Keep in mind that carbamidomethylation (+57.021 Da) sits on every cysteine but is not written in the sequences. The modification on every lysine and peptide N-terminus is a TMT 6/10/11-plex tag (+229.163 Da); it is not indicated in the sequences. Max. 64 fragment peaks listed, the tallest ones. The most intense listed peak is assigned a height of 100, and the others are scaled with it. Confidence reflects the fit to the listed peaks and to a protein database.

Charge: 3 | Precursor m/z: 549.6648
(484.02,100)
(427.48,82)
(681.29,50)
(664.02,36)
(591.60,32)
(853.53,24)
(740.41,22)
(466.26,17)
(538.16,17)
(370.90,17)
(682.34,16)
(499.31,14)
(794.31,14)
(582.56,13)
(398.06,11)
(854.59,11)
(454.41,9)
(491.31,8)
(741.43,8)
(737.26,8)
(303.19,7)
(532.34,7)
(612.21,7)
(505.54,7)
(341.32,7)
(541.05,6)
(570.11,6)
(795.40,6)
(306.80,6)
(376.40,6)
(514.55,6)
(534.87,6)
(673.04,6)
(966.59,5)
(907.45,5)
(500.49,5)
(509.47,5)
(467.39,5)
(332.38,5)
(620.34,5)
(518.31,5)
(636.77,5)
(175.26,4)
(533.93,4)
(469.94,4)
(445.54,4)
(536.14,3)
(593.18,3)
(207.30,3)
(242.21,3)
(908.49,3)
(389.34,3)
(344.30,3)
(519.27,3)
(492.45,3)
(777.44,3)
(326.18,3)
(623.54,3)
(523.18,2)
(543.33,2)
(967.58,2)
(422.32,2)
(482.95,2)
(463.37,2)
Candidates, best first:
- GLVLQLIQSYQR [confident, 99%]
Mods: only the fixed ones
Formula: C72[13C]4H128N19[15N]O20
Monoisotopic mass: 1645.9718 Da
Precursor error: +0.4 ppm
Intensity explained: 74%
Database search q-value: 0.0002
Protein's organism: Homo sapiens
Precursor neutral mass: 1645.973 Da
Residues the ladder does not order: G1-V3, Q8-S9, Q11-R12
Peak identities: {"b7 2+": 484.02, "b6 2+": 427.48, "y5": 681.29, "b10-H2O 2+": 664.02, "b9 2+": 591.60, "b6": 853.53, "b5": 740.41, "y3": 466.26, "b5 2+": 370.90, "y5 isotope": 682.34, "b3": 499.31, "y6": 794.31, "b9-H2O 2+": 582.56, "y6 2+": 398.06, "b6 isotope": 854.59, "y7 2+": 454.41, "b5 isotope": 741.43, "y2": 303.19, "y6 isotope": 795.40, "b7": 966.59, "y7": 907.45, "b3 isotope": 500.49, "y3 isotope": 467.39, "y8 2+": 518.31, "y7 isotope": 908.49, "b7 isotope": 967.58}

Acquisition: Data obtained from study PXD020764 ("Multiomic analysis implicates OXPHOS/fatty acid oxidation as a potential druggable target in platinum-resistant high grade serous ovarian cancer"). Taxonomy: Homo sapiens. Experimental condition: material: cells; health: high grade serous ovarian cancer; extract: acetyl-lysine peptide enrichment (acetylome); multiplexed conditions: cell line pairs (platinum-sensitive and resistant), carboplatin 8 h, 24 h or vehicle, plus bridge channel. For digestion, trypsin was used. MS/MS on Orbitrap Fusion, fragmentation by CID. Fragment tolerance: 0.5 m/z.